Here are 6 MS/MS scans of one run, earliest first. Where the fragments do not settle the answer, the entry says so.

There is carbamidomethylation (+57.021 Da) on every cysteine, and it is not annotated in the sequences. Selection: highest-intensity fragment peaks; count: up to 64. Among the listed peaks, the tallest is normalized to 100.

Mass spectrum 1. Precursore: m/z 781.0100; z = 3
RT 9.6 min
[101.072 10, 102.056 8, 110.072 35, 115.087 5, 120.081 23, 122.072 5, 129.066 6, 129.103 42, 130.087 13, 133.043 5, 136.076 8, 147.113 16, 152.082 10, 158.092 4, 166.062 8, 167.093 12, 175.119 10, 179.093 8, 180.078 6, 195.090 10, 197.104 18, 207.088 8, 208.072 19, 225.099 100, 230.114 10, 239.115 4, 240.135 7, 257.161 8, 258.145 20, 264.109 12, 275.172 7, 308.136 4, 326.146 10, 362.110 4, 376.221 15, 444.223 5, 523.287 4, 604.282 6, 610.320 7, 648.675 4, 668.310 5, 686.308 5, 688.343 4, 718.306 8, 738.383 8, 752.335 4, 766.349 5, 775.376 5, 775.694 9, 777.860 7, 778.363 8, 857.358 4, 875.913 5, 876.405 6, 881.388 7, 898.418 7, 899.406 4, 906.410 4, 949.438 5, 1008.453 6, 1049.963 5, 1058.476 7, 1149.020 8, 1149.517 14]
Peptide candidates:
#1 SHTGERPFQCNQCGASFTQK as its M+1 isotope 45%
#2 SHTGERPFQCN[Deamidated]QCGASFTQK 15%
#3 SHTGERPFQCNQ[Deamidated]CGASFTQK 15%
#4 SHTGERPFQ[Deamidated]CNQCGASFTQK 15%
Identified fragments, taking the likeliest candidate:
[101.072 10 "imm Q", 102.056 8 "imm E", 110.072 35 "imm H", 115.087 5 "unknown", 120.081 23 "imm F", 122.072 5 "unknown", 129.066 6 "internal-GA", 129.103 42 "y1-H2O", 130.087 13 "y1-NH3", 133.043 5 "imm C(cam)", 136.076 8 "unknown", 147.113 16 "y1", 152.082 10 "unknown", 158.092 4 "unknown", 166.062 8 "unknown", 167.093 12 "unknown", 175.119 10 "unknown", 179.093 8 "unknown", 180.078 6 "unknown", 195.090 10 "unknown", 197.104 18 "a2", 207.088 8 "b2-H2O", 208.072 19 "unknown", 225.099 100 "b2", 230.114 10 "internal-TQ", 239.115 4 "internal-HT", 240.135 7 "unknown", 257.161 8 "y2-H2O", 258.145 20 "y2-NH3", 264.109 12 "unknown", 275.172 7 "y2", 308.136 4 "b3-H2O", 326.146 10 "b3", 362.110 4 "unknown", 376.221 15 "y3", 444.223 5 "internal-TGER", 523.287 4 "y4", 604.282 6 "unknown", 610.320 7 "y5", 648.675 4 "unknown", 668.310 5 "b6", 686.308 5 "unknown", 688.343 4 "unknown", 718.306 8 "unknown", 738.383 8 "y7", 752.335 4 "unknown", 766.349 5 "unknown", 775.376 5 "unknown", 775.694 9 "unknown", 777.860 7 "unknown", 778.363 8 "unknown", 857.358 4 "b15-NH3²⁺", 875.913 5 "unknown", 876.405 6 "unknown", 881.388 7 "y8-NH3", 898.418 7 "y8", 899.406 4 "unknown", 906.410 4 "y15-NH3²⁺", 949.438 5 "unknown", 1008.453 6 "y9-H2O", 1049.963 5 "y18-NH3²⁺", 1058.476 7 "y18²⁺", 1149.020 8 "unknown", 1149.517 14 "unknown"]

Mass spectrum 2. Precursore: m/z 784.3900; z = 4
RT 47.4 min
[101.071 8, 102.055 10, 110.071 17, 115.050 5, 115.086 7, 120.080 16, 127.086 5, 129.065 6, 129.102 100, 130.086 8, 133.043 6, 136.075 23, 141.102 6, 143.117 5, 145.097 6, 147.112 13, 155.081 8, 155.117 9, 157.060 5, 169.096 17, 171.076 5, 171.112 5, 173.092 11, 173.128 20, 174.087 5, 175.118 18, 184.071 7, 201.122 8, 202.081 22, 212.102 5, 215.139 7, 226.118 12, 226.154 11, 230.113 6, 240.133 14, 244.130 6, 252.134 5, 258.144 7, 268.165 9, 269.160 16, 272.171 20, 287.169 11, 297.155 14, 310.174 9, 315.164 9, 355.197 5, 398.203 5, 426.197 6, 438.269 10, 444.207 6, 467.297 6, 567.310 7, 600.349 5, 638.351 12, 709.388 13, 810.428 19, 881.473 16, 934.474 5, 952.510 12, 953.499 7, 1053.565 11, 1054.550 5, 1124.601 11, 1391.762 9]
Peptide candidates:
#1 GGSLESDGCPKEPAKTQPAVATAATAAEKYK as its M+1 isotope 50%
#2 GGSLESDGCPKEPAKTQ[Deamidated]PAVATAATAAEKYK 40%
Identified fragments, taking the likeliest candidate:
[101.071 8 "imm Q", 102.055 10 "imm E", 110.071 17 "unknown", 115.050 5 "b2", 115.086 7 "unknown", 120.080 16 "unknown", 127.086 5 "unknown", 129.065 6 "unknown", 129.102 100 "y1-H2O", 130.086 8 "y1-NH3", 133.043 6 "imm C(cam)", 136.075 23 "imm Y", 141.102 6 "unknown", 143.117 5 "unknown", 145.097 6 "unknown", 147.112 13 "y1", 155.081 8 "unknown", 155.117 9 "unknown", 157.060 5 "unknown", 169.096 17 "unknown", 171.076 5 "unknown", 171.112 5 "unknown", 173.092 11 "unknown", 173.128 20 "unknown", 174.087 5 "a3", 175.118 18 "unknown", 184.071 7 "b3-H2O", 201.122 8 "unknown", 202.081 22 "b3", 212.102 5 "unknown", 215.139 7 "unknown", 226.118 12 "internal-ATA-H2O", 226.154 11 "unknown", 230.113 6 "unknown", 240.133 14 "internal-GSL-H2O", 244.130 6 "internal-ATA", 252.134 5 "unknown", 258.144 7 "internal-GSL", 268.165 9 "internal-PAV", 269.160 16 "unknown", 272.171 20 "unknown", 287.169 11 "a4", 297.155 14 "b4-H2O", 310.174 9 "y2", 315.164 9 "b4", 355.197 5 "y6²⁺", 398.203 5 "internal-TQPA", 426.197 6 "b5-H2O", 438.269 10 "y3", 444.207 6 "b5", 467.297 6 "unknown", 567.310 7 "y4", 600.349 5 "unknown", 638.351 12 "y5", 709.388 13 "y6", 810.428 19 "y7", 881.473 16 "y8", 934.474 5 "unknown", 952.510 12 "y9", 953.499 7 "unknown", 1053.565 11 "y10", 1054.550 5 "unknown", 1124.601 11 "y11", 1391.762 9 "y14"]

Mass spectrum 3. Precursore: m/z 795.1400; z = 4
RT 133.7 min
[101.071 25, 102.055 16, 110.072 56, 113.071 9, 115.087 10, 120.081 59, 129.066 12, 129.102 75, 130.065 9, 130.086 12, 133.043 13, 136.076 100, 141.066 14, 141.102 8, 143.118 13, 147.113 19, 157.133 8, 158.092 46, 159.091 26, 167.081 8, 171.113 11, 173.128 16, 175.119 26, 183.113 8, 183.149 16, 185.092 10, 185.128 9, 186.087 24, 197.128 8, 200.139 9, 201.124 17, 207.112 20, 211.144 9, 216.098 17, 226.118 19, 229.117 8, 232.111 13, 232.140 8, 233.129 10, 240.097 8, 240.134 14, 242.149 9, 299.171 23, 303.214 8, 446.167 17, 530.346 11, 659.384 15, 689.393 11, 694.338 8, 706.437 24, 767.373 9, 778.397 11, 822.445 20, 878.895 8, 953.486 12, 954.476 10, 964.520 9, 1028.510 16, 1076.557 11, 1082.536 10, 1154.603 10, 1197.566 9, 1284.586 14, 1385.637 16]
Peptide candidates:
#1 NALWLHVNQLSQQCVTSDEMYEQVRK as its M+1 isotope 90%
Identified fragments:
[101.071 25 "imm Q", 102.055 16 "imm E", 110.072 56 "imm H", 113.071 9 "unknown", 115.087 10 "unknown", 120.081 59 "unknown", 129.066 12 "unknown", 129.102 75 "y1-H2O", 130.065 9 "unknown", 130.086 12 "y1-NH3", 133.043 13 "imm C(cam)", 136.076 100 "imm Y", 141.066 14 "unknown", 141.102 8 "unknown", 143.118 13 "unknown", 147.113 19 "y1", 157.133 8 "unknown", 158.092 46 "a2", 159.091 26 "imm W", 167.081 8 "unknown", 171.113 11 "unknown", 173.128 16 "unknown", 175.119 26 "unknown", 183.113 8 "unknown", 183.149 16 "unknown", 185.092 10 "unknown", 185.128 9 "unknown", 186.087 24 "b2", 197.128 8 "unknown", 200.139 9 "unknown", 201.124 17 "unknown", 207.112 20 "unknown", 211.144 9 "unknown", 216.098 17 "unknown", 226.118 19 "unknown", 229.117 8 "unknown", 232.111 13 "unknown", 232.140 8 "unknown", 233.129 10 "unknown", 240.097 8 "unknown", 240.134 14 "unknown", 242.149 9 "unknown", 299.171 23 "b3", 303.214 8 "y2", 446.167 17 "unknown", 530.346 11 "y4", 659.384 15 "y5", 689.393 11 "unknown", 694.338 8 "unknown", 706.437 24 "unknown", 767.373 9 "unknown", 778.397 11 "unknown", 822.445 20 "y6", 878.895 8 "unknown", 953.486 12 "y7", 954.476 10 "unknown", 964.520 9 "unknown", 1028.510 16 "unknown", 1076.557 11 "b9", 1082.536 10 "y8", 1154.603 10 "unknown", 1197.566 9 "y9", 1284.586 14 "y10", 1385.637 16 "y11"]

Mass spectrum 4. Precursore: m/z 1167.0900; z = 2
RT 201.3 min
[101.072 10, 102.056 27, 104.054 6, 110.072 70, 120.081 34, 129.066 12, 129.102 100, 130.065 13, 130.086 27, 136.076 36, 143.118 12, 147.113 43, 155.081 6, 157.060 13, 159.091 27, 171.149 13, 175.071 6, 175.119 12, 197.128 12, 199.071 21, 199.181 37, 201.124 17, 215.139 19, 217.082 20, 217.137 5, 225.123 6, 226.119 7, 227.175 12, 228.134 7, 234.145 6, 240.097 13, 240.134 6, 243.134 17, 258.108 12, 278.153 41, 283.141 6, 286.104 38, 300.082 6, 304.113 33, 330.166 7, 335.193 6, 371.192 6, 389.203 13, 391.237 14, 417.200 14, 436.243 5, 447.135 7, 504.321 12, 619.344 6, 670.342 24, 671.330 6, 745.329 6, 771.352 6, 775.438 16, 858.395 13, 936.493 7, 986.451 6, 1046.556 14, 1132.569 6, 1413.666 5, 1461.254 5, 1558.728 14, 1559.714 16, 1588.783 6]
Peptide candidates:
#1 SSEIEQAVQSLDRN[Deamidated]GVDLLMK 99%
Identified fragments:
[101.072 10 "imm Q", 102.056 27 "imm E", 104.054 6 "imm M", 110.072 70 "unknown", 120.081 34 "unknown", 129.066 12 "unknown", 129.102 100 "y1-H2O", 130.065 13 "unknown", 130.086 27 "y1-NH3", 136.076 36 "unknown", 143.118 12 "unknown", 147.113 43 "y1", 155.081 6 "unknown", 157.060 13 "b2-H2O", 159.091 27 "unknown", 171.149 13 "unknown", 175.071 6 "b2", 175.119 12 "unknown", 197.128 12 "unknown", 199.071 21 "unknown", 199.181 37 "unknown", 201.124 17 "unknown", 215.139 19 "unknown", 217.082 20 "unknown", 217.137 5 "unknown", 225.123 6 "unknown", 226.119 7 "unknown", 227.175 12 "unknown", 228.134 7 "unknown", 234.145 6 "unknown", 240.097 13 "unknown", 240.134 6 "unknown", 243.134 17 "unknown", 258.108 12 "unknown", 278.153 41 "y2", 283.141 6 "unknown", 286.104 38 "b3-H2O", 300.082 6 "unknown", 304.113 33 "b3", 330.166 7 "internal-SEI", 335.193 6 "unknown", 371.192 6 "internal-IEQ", 389.203 13 "a4", 391.237 14 "y3", 417.200 14 "b4", 436.243 5 "unknown", 447.135 7 "unknown", 504.321 12 "y4", 619.344 6 "y5", 670.342 24 "unknown", 671.330 6 "unknown", 745.329 6 "b7", 771.352 6 "b14-NH3²⁺", 775.438 16 "y7", 858.395 13 "unknown", 936.493 7 "unknown", 986.451 6 "unknown", 1046.556 14 "y9", 1132.569 6 "unknown", 1413.666 5 "unknown", 1461.254 5 "unknown", 1558.728 14 "b14", 1559.714 16 "unknown", 1588.783 6 "unknown"]

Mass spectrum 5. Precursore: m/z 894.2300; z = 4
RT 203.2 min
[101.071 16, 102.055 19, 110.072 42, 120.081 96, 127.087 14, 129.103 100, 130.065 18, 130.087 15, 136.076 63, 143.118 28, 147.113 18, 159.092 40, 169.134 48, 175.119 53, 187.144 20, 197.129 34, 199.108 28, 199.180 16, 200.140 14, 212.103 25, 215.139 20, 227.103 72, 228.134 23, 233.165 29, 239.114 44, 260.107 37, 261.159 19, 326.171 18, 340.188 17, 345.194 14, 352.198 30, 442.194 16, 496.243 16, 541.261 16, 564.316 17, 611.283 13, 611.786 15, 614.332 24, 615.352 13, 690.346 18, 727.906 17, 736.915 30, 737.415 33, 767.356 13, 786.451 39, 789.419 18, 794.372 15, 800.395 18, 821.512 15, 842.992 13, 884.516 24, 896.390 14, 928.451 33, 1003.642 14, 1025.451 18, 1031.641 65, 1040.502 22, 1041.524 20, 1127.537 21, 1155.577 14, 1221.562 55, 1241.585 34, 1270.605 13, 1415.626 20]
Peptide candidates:
#1 THLLSRLPIPESQVITINPELPVEEAAEDYAK as its M+1 isotope 90%
Identified fragments:
[101.071 16 "imm Q", 102.055 19 "imm E", 110.072 42 "imm H", 120.081 96 "unknown", 127.087 14 "unknown", 129.103 100 "y1-H2O", 130.065 18 "unknown", 130.087 15 "y1-NH3", 136.076 63 "imm Y", 143.118 28 "unknown", 147.113 18 "y1", 159.092 40 "unknown", 169.134 48 "unknown", 175.119 53 "unknown", 187.144 20 "unknown", 197.129 34 "unknown", 199.108 28 "unknown", 199.180 16 "unknown", 200.140 14 "y2-H2O", 212.103 25 "unknown", 215.139 20 "unknown", 227.103 72 "unknown", 228.134 23 "unknown", 233.165 29 "unknown", 239.114 44 "b2", 260.107 37 "unknown", 261.159 19 "unknown", 326.171 18 "internal-PVE", 340.188 17 "internal-IPE", 345.194 14 "unknown", 352.198 30 "b3", 442.194 16 "internal-PESQ", 496.243 16 "y4", 541.261 16 "internal-PESQV", 564.316 17 "unknown", 611.283 13 "y11²⁺", 611.786 15 "y11²⁺ M+1", 614.332 24 "unknown", 615.352 13 "unknown", 690.346 18 "unknown", 727.906 17 "b13-H2O²⁺", 736.915 30 "b13²⁺", 737.415 33 "b13²⁺ M+1", 767.356 13 "y7", 786.451 39 "b14²⁺", 789.419 18 "unknown", 794.372 15 "unknown", 800.395 18 "unknown", 821.512 15 "b7", 842.992 13 "b15²⁺", 884.516 24 "b16-H2O²⁺", 896.390 14 "y8", 928.451 33 "unknown", 1003.642 14 "a9", 1025.451 18 "y9", 1031.641 65 "b9", 1040.502 22 "unknown", 1041.524 20 "unknown", 1127.537 21 "unknown", 1155.577 14 "unknown", 1221.562 55 "y11", 1241.585 34 "unknown", 1270.605 13 "unknown", 1415.626 20 "unknown"]

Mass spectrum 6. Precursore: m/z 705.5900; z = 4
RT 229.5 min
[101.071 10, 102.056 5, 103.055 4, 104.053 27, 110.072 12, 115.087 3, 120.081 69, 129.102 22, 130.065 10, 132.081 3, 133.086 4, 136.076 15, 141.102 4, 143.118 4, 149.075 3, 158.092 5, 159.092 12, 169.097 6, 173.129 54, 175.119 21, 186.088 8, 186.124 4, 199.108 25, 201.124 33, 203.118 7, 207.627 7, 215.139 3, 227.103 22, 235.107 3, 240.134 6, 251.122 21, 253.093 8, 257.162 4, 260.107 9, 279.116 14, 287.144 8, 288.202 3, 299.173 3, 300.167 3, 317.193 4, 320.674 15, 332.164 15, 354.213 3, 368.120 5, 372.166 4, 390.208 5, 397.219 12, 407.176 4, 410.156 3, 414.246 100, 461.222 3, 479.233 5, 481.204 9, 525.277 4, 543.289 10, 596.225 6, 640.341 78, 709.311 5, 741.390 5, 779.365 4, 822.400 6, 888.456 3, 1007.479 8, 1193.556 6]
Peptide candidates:
#1 SLMFMQWGQLLDHDLDFTPEPAAR as its M+1 isotope 90%
Identified fragments:
[101.071 10 "imm Q", 102.056 5 "imm E", 103.055 4 "unknown", 104.053 27 "imm M", 110.072 12 "imm H", 115.087 3 "unknown", 120.081 69 "imm F", 129.102 22 "unknown", 130.065 10 "unknown", 132.081 3 "unknown", 133.086 4 "unknown", 136.076 15 "unknown", 141.102 4 "internal-PA-CO", 143.118 4 "unknown", 149.075 3 "unknown", 158.092 5 "y1-NH3", 159.092 12 "imm W", 169.097 6 "internal-PA", 173.129 54 "a2", 175.119 21 "y1", 186.088 8 "internal-GQ", 186.124 4 "unknown", 199.108 25 "internal-TP", 201.124 33 "b2", 203.118 7 "unknown", 207.627 7 "y4²⁺", 215.139 3 "unknown", 227.103 22 "internal-PE", 235.107 3 "unknown", 240.134 6 "internal-PAA", 251.122 21 "internal-MF-CO", 253.093 8 "internal-DH", 257.162 4 "unknown", 260.107 9 "internal-MQ", 279.116 14 "internal-MF", 287.144 8 "unknown", 288.202 3 "unknown", 299.173 3 "internal-GQL", 300.167 3 "y3-NH3", 317.193 4 "y3", 320.674 15 "y6²⁺", 332.164 15 "b3", 354.213 3 "unknown", 368.120 5 "internal-DHD", 372.166 4 "internal-QWG", 390.208 5 "unknown", 397.219 12 "y4-NH3", 407.176 4 "internal-FMQ", 410.156 3 "internal-MFM", 414.246 100 "y4", 461.222 3 "b4-H2O", 479.233 5 "b4", 481.204 9 "internal-LDHD", 525.277 4 "y5-H2O", 543.289 10 "y5", 596.225 6 "unknown", 640.341 78 "y6", 709.311 5 "unknown", 741.390 5 "y7", 779.365 4 "unknown", 822.400 6 "unknown", 888.456 3 "y8", 1007.479 8 "unknown", 1193.556 6 "unknown"]

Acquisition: Taxon: Homo sapiens. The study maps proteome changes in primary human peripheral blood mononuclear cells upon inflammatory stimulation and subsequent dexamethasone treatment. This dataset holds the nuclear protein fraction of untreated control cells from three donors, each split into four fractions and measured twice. Sample conditions: material: peripheral blood mononuclear cells; treatment: untreated control; extract: nuclear proteins; method: Q Exactive LC-MS/MS. enzyme=trypsin. Fragmentation was carried out by HCD.